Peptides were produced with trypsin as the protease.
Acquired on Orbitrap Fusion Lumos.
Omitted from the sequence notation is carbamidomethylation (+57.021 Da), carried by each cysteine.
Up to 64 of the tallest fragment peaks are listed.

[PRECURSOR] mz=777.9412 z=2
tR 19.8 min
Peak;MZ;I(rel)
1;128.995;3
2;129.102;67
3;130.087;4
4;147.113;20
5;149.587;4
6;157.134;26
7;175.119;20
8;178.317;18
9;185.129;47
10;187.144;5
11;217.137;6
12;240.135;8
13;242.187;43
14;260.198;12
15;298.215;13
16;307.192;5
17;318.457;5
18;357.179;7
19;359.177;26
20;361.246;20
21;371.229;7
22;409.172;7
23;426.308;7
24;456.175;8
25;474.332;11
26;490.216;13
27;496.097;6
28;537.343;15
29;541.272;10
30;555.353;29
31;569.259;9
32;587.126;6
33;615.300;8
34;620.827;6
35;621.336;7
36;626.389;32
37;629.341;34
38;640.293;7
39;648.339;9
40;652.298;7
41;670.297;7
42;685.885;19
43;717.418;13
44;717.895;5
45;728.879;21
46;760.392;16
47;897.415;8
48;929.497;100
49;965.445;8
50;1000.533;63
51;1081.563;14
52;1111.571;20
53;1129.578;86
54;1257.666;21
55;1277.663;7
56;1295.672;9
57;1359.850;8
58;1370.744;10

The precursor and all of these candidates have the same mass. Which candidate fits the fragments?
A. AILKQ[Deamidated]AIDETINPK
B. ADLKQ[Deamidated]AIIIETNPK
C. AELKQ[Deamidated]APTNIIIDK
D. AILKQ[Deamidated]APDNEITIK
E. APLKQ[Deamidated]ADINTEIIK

Choice D (AILKQ[Deamidated]APDNEITIK). b and y ions that find a matching peak: 13 for A, 1 for B, 1 for C, 20 for D and 5 for E.

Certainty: 99%
Peak annotations:
147.113  y1 +K
260.198  y2 +I
361.246  y3 +T
474.332  y4 +I
717.418  y6 +NE
929.497  y8 +PD
1000.533  y9 +A
1129.578  y10 +Q[Deamidated]
1257.666  y11 +K
629.341  y11²⁺
1370.744  y12 +L
685.885  y12²⁺
185.129  b2 +AI
298.215  b3 +L
426.308  b4 +K
555.353  b5 +Q[Deamidated]
626.389  b6 +A
1081.563  b10
1295.672  b12 +IT
648.339  b12²⁺
129.102  y1-H2O
130.087  y1-NH3
242.187  y2-H2O
1111.571  y10-H2O
620.827  y11-NH3²⁺
537.343  b5-H2O
1277.663  b12-H2O
157.134  a2
357.179  internal NEI
371.229  internal LKQ[Deamidated]
456.175  internal PDNE
569.259  internal PDNEI